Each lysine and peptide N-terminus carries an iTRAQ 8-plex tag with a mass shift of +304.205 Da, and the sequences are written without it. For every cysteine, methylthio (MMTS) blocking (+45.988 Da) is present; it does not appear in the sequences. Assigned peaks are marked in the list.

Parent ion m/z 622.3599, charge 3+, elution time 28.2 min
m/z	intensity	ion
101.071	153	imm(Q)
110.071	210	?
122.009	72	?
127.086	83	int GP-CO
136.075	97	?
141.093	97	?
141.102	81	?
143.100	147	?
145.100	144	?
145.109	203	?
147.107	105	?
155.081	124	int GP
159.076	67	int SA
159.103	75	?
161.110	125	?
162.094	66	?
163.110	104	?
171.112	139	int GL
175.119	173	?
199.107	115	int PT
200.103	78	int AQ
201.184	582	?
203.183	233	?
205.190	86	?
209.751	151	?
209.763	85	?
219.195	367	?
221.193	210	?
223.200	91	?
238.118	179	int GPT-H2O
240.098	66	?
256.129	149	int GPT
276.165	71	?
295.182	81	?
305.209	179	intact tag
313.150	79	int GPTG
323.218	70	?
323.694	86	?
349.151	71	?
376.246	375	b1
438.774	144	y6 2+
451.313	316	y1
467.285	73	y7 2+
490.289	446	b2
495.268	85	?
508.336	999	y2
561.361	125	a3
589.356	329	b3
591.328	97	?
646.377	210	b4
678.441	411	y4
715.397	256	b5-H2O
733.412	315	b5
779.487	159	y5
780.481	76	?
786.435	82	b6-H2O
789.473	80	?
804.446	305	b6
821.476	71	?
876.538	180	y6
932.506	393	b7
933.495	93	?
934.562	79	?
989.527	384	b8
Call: ANVGSAQGPTGLGK (very strong)
Modified residues: only the fixed ones
Monoisotopic mass: 1864.0628 Da
Explained intensity: 60%
From protein: Photosystem II CP43 reaction center protein (psbC, Q9XPS4)
Measured neutral mass: 1864.058 Da
Cleavage: one end was not made by the enzyme
Order not fixed by the main ion series: G11-L12

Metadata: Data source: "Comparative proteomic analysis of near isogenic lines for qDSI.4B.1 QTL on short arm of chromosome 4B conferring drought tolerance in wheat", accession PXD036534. Sample from Triticum aestivum. Flag leaf protein extracted in SDS buffer, chloroform/methanol precipitated, trypsin digested, reduced/alkylated (TCEP/MMTS), iTRAQ 8-plex labelled and pooled; high-pH C18 fractionation into 12 fractions; nanoLC C18 on Q Exactive HF, data-dependent MS/MS. The sample: strain: near-isogenic line pair qDSI.4B.1-8; material: flag leaf; time: 7 days after anthesis; fraction: 8. Proteins were digested with trypsin. MS instrument: Q Exactive HF.